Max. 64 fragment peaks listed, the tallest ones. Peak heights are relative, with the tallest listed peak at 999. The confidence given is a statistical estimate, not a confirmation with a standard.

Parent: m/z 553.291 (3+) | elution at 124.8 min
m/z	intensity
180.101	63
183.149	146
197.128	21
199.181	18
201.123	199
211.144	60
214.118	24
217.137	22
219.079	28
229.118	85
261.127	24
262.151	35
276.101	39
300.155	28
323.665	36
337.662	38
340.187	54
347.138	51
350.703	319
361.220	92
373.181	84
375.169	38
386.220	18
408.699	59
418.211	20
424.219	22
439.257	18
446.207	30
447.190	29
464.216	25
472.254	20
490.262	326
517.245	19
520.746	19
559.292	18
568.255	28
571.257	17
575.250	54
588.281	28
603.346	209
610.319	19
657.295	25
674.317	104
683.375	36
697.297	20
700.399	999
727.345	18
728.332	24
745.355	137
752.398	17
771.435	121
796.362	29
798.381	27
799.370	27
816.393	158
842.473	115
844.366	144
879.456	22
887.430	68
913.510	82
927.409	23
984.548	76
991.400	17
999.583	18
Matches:
  DLAM[Oxidation]QVAAAAPIEVSR: almost certain, 99%
Calculated monoisotopic mass: 1656.8505 Da
Share of listed intensity explained: 83%
Species: Chlorobaculum tepidum
Precursor neutral mass: 1656.851 Da
Order not shown by the fragments: D1-L2, S15-R16
Fragment assignments:
y2: 262.151
y3: 361.220
y4: 490.262
y5: 603.346
y6: 700.399
y6²⁺: 350.703
y7: 771.435
y7²⁺: 386.220
y8: 842.473
y9: 913.510
y10: 984.548
b2: 229.118
b3: 300.155
b4: 447.190
b5: 575.250
b6: 674.317
b7: 745.355
b8: 816.393
b9: 887.430
y4-H2O: 472.254
y6-NH3: 683.375
b6-CH4SO: 610.319
b6-NH3: 657.295
b7-H2O: 727.345
b7-NH3: 728.332
b8-CH4SO: 752.398
b8-H2O: 798.381
b8-NH3: 799.370
a2: 201.123
int(PI-CO): 183.149
int(PI): 211.144
int(AAA): 214.118
int(AM[Oxidation]): 219.079
int(M[Oxidation]Q): 276.101
int(PIE): 340.187
int(AM[Oxidation]Q): 347.138
int(M[Oxidation]QV): 375.169
int(PIEV): 439.257
int(AM[Oxidation]QV): 446.207

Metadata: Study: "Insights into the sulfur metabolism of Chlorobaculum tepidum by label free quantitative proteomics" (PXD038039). The sample analysed here came from Chlorobaculum tepidum TLS. Sample conditions: material: whole cell lysate; time: 20 hours post incubation. Digested with trypsin. Fragmentation | HCD.